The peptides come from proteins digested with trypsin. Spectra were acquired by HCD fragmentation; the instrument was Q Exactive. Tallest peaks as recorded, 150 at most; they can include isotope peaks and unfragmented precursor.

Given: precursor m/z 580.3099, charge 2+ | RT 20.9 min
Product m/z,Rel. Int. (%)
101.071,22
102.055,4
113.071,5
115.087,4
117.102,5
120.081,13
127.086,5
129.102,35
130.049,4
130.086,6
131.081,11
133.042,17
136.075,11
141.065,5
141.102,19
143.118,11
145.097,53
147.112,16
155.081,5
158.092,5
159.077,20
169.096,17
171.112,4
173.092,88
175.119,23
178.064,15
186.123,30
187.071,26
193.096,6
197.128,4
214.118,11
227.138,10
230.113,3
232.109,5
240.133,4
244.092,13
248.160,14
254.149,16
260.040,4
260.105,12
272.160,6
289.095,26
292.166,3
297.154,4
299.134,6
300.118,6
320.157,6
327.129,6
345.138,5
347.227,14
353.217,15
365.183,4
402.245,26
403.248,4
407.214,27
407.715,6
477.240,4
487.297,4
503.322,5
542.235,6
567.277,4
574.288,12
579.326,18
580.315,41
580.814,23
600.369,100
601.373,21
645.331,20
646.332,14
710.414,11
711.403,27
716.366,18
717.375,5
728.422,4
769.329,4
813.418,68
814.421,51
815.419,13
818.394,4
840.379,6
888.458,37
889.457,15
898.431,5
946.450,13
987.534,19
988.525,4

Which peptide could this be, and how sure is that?
  TAVC[+57.0215]QPGVVTK (prob. 99%)

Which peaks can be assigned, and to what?
mz,ion
101.07,Imm-Q
129.10,y1-H2O
130.09,y1-NH3
133.04,Imm-C(cam)
145.10,a2
147.11,y1
155.08,b2-H2O
173.09,b2
248.16,y2
254.15,b3-H2O
272.16,b3
347.23,y3
353.22,PGVV internal
503.32,y5
542.24,b5-H2O
600.37,y6
601.37,y6 13C
710.41,y7-H2O
711.40,y7-NH3
728.42,y7
888.46,y8
889.46,y8 13C
987.53,y9

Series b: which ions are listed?
b2 and b3.